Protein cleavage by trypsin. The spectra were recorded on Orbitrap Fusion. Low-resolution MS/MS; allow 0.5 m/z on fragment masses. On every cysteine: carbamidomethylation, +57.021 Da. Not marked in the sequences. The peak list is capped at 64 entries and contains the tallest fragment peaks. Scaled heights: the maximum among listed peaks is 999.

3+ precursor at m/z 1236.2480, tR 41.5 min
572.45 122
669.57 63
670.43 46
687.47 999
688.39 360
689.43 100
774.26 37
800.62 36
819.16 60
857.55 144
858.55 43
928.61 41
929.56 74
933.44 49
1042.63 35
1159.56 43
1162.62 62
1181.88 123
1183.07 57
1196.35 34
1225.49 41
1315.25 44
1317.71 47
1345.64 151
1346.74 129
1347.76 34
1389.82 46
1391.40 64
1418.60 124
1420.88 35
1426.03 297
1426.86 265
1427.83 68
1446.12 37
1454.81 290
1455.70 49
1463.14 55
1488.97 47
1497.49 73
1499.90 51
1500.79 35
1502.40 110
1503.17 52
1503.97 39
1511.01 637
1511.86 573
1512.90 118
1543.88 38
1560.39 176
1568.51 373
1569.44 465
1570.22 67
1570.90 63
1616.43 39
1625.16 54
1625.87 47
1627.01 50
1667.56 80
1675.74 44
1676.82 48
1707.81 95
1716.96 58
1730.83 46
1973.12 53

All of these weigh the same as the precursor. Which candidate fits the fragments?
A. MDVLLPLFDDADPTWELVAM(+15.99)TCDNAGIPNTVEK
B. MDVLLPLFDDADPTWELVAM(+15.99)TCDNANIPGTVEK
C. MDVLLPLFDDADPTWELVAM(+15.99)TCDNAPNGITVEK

Result: A, MDVLLPLFDDADPTWELVAM(+15.99)TCDNAGIPNTVEK. Match counts for b and y ions: 20 for A, 18 for B and 18 for C.

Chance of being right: 99%
Fragment ions: 572.45 is b5, 669.57 is b6, 687.47 is y6, 688.39 is y6 13C, 800.62 is y7, 819.16 is y15++, 857.55 is y8, 858.55 is y8 13C, 928.61 is y9, 929.56 is b8, 1042.63 is y10, 1159.56 is b10, 1181.88 is y21++, 1317.71 is y12, 1345.64 is b12, 1346.74 is b12 13C, 1389.82 is y25++, 1418.60 is y13, 1426.03 is b25++, 1463.14 is y26++, 1511.01 is b27++, 1543.88 is b14, 1568.51 is y28++, 1625.16 is y29++, 1730.83 is y31++